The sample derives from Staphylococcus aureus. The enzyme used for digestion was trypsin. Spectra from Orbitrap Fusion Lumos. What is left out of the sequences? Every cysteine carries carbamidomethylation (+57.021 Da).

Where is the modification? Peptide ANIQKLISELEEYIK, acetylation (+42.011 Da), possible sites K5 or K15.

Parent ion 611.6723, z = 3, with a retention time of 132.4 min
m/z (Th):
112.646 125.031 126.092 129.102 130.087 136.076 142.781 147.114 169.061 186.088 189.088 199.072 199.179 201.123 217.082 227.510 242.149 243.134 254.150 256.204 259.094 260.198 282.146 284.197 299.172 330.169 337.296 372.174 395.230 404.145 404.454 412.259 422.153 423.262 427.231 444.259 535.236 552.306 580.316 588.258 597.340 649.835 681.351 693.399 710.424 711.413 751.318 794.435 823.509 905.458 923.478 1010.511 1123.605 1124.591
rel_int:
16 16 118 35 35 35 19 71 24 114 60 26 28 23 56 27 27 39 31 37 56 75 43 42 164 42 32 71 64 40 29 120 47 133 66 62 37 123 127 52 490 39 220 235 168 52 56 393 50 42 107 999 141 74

Compatible with b5 at 597.340, y6 at 794.435 and y8 at 1010.511: K5. Not compatible: K15. The residue carrying it is K5: ANIQK[Acetyl]LISELEEYIK.

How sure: very likely, 90%
Assigned peaks:
immonium K(ac)-NH3 126.092
y1-H2O 129.102
y1-NH3 130.087
immonium Y 136.076
y1 147.114
b2-NH3 169.061
b2 186.088
int SE-CO 189.088
int SE-H2O 199.072
int IS 201.123
int SE 217.082
int EL 243.134
int K[Acetyl]L-CO 256.204
int EE 259.094
y2 260.198
b3-NH3 282.146
int K[Acetyl]L 284.197
b3 299.172
int ISE 330.169
b7++ 412.259
y3 423.262
b4 427.231
y4 552.306
b5-NH3 580.316
b5 597.340
y5 681.351
b6-NH3 693.399
b6 710.424
y6 794.435
b7 823.509
y7 923.478
y8 1010.511
y9 1123.605